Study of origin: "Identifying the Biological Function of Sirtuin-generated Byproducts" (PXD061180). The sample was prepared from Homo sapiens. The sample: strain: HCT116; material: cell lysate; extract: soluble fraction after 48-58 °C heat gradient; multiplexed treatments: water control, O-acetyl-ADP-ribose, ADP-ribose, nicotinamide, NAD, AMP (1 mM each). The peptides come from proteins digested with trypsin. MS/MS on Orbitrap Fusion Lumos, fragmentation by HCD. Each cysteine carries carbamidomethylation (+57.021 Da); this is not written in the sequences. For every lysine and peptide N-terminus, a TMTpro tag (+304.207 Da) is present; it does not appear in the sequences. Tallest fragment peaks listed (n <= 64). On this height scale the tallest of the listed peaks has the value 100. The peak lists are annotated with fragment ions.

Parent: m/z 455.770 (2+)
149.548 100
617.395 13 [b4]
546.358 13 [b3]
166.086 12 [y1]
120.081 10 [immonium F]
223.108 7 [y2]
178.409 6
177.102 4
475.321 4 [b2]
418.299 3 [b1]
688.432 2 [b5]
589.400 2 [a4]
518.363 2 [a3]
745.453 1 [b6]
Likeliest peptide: LGAAAGF [99%]
Molecular formula: C36[13C]7H68N8[15N]2O11; Calculated mass: 909.5245 Da; Cleavages seen: 6 of 6; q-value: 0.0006; Residues whose order the peaks leave open: none